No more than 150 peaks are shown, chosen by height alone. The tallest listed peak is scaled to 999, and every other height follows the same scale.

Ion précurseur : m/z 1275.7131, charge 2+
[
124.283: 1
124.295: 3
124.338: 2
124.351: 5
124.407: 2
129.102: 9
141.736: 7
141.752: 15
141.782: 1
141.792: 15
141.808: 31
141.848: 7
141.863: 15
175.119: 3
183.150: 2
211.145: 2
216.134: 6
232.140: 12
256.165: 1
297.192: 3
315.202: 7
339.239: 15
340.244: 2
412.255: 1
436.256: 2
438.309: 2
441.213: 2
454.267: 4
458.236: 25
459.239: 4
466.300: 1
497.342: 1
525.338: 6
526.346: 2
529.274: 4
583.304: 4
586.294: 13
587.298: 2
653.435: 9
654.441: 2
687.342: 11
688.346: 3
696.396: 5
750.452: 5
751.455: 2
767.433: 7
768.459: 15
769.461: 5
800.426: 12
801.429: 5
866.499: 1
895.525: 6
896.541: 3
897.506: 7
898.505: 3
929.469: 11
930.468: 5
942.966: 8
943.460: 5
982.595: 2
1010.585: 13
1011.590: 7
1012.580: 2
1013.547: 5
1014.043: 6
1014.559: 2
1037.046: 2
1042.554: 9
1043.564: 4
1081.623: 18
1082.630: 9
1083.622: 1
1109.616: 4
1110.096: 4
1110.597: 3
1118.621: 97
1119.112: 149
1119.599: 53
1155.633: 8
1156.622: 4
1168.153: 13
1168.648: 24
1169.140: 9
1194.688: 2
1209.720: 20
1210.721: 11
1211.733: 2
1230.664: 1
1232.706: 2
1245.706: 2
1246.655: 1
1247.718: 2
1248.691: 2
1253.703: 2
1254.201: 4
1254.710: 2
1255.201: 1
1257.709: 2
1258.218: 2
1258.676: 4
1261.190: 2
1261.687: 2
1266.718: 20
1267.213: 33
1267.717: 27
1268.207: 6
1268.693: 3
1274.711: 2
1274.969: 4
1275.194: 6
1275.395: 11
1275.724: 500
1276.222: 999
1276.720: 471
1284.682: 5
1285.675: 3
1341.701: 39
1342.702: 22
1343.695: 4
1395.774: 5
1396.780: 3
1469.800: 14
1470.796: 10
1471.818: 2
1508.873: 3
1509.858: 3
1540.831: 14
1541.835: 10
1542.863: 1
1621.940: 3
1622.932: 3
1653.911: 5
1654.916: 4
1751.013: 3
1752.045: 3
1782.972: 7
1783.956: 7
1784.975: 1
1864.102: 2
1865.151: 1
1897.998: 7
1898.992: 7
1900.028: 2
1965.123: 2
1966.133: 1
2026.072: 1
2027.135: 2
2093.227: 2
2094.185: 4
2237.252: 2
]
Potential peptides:
1. SKVPLKDELAKGEIIELTGAPEGR [almost certain]
PTMs: none | Elemental formula: C112H192N30O37 | Matched intensity: 21% | Taxon: Akkermansia muciniphila | Measured neutral mass: 2549.412 Da
Explained peaks: 175.119 y(1), 183.150 internal PL-CO, 211.145 internal PL, 216.134 b(2), 232.140 y(2), 297.192 b(3)-H2O, 315.202 b(3), 339.239 internal PLK, 340.244 internal PLK iso1, 412.255 b(4), 438.309 internal KVPL, 441.213 y(4)-NH3, 454.267 internal PLKD, 458.236 y(4), 459.239 y(4) iso1, 497.342 a(5), 525.338 b(5), 526.346 b(5) iso1, 529.274 y(5), 583.304 internal PLKDE, 586.294 y(6), 587.298 y(6) iso1, 653.435 b(6), 654.441 b(6) iso1, 687.342 y(7), 688.346 y(7) iso1, 696.396 internal PLKDEL, 750.452 b(7)-H2O, 751.455 b(7)-H2O iso1, 768.459 b(7), 769.461 b(7) iso1, 800.426 y(8), 801.429 y(8) iso1, 897.506 b(8), 898.505 b(8) iso1, 929.469 y(9), 930.468 y(9) iso1, 982.595 a(9), 1010.585 b(9), 1011.590 b(9) iso1, 1013.547 y(19)^2, 1014.043 y(19)^2 iso1, 1042.554 y(10), 1043.564 y(10) iso1, 1081.623 b(10), 1082.630 b(10) iso1, 1109.616 y(21)-H2O^2, 1110.096 y(21)-NH3^2, 1110.597 y(21)-NH3^2 iso1, 1118.621 y(21)^2, 1155.633 y(11), 1168.153 y(22)^2, 1168.648 y(22)^2 iso1, 1169.140 y(22)^2 iso2, 1209.720 b(11), 1210.721 b(11) iso1, 1211.733 b(11) iso2, 1284.682 y(12), 1285.675 y(12) iso1, 1341.701 y(13), 1342.702 y(13) iso1, 1343.695 y(13) iso2, 1395.774 b(13), 1396.780 b(13) iso1, 1469.800 y(14), 1470.796 y(14) iso1, 1508.873 b(14), 1540.831 y(15), 1541.835 y(15) iso1, 1621.940 b(15), 1622.932 b(15) iso1, 1653.911 y(16), 1654.916 y(16) iso1, 1751.013 b(16), 1782.972 y(17), 1864.102 b(17), 1897.998 y(18), 1898.992 y(18) iso1, 1965.123 b(18), 1966.133 b(18) iso1, 2026.072 y(19)

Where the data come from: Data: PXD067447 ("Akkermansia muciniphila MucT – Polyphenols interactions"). Species sampled: Akkermansia muciniphila ATCC BAA-835. Experimental condition: strain: MucT (ATCC BAA-835); material: cells; medium: basal medium; treatment: vehicle control; time: 21 h. Cleaved with trypsin. Instrument = Orbitrap Exploris 480; fragmentation = HCD.